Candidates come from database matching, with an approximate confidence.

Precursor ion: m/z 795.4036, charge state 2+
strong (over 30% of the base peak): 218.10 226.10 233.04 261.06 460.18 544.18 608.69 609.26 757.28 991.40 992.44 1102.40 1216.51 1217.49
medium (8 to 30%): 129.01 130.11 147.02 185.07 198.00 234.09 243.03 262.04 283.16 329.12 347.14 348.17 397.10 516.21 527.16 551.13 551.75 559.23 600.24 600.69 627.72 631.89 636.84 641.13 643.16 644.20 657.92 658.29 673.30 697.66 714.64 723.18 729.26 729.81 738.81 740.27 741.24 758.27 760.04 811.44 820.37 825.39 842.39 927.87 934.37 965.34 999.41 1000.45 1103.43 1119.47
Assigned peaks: 147.02 is y(1) +K | 218.10 is y(2) +A | 347.14 is y(3) +E | 460.18 is y(4) +L | 559.23 is y(5) +V | 673.30 is y(6) +N | 820.37 is y(7) +F | 934.37 is y(8) +N | 991.40 is y(9) +G | 1119.47 is y(10) +Q | 1216.51 is y(11) +P | 608.69 is y(11)++ | 261.06 is b(2) +EM | 129.01 is y(1)-H2O | 329.12 is y(3)-H2O | 243.03 is b(2)-H2O | 233.04 is a(2) | 992.44 is y(9) isotope | 1217.49 is y(11) isotope
First choice: EMLPQGNFNVLEAK
Certainty: confident, 99%
Precursor mass error: +0.5 ppm
Bonds covered: 12 of 13
Protein's organism: Trichodesmium erythraeum
Observed mass: 1588.793 Da
Stretches of unproven order: E1-M2

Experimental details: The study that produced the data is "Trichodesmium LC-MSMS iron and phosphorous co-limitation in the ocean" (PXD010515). Origin (species): Trichodesmium erythraeum IMS101. Conditions of this sample: strain: IMS101. Digestion of the proteins employed trypsin. For these measurements the instrument was Orbitrap Fusion. Low-resolution MS/MS; allow 0.5 m/z on fragment masses.